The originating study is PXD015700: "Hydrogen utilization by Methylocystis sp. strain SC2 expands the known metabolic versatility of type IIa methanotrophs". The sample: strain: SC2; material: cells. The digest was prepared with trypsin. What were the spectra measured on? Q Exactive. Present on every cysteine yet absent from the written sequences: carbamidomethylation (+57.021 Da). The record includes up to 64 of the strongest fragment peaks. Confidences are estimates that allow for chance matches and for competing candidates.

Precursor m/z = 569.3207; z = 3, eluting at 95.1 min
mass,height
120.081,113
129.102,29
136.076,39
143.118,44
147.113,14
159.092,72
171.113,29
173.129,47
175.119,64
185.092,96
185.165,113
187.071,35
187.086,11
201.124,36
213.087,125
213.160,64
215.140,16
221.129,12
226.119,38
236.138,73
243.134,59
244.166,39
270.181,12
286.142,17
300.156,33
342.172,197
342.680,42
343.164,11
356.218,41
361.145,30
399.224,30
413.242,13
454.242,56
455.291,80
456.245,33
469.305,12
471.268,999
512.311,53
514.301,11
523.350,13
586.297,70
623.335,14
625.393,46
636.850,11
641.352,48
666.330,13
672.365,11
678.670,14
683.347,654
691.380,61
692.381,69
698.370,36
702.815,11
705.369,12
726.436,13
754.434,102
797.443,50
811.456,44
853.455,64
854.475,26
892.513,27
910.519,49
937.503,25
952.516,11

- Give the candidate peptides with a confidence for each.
  VIELLGEVGIPDPQAR (confident)

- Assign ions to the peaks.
  y4 = 471.268, y6 = 683.347, y6^2 = 342.172, internal-PD = 213.087, a2 = 185.165, b7 = 754.434, internal-PD-28 = 185.092, b4 = 455.291, y4^2 = 236.138, y5 = 586.297, b2 = 213.160, y8 = 853.455, y1 = 175.119, internal-IE = 243.134, y4-17 = 454.242, b9 = 910.519, b6 = 625.393, internal-LG-28 = 143.118, internal-IEL = 356.218, internal-PQ = 226.119, internal-GE = 187.071, internal-LGE = 300.156, internal-LGEV = 399.224, internal-LG = 171.113, b9-18 = 892.513, internal-GEV = 286.142, internal-IE-28 = 215.140, a7 = 726.436, internal-ELLG = 413.242, internal-VGI = 270.181, internal-IELL = 469.305, internal-GEVG = 343.164, y9 = 952.516

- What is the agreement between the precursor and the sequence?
  The computed m/z is 569.3210; the error is therefore -0.4 ppm.

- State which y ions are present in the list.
  y1, y4, y5, y6, y8 and y9.

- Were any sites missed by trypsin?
  No missed cleavages.

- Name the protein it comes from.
  ABC transporter ATP-binding protein (F7D13_02670, A0ABX6EDT9, Methylocystis rosea), residues 133 to 148 (shared; other genes: 1).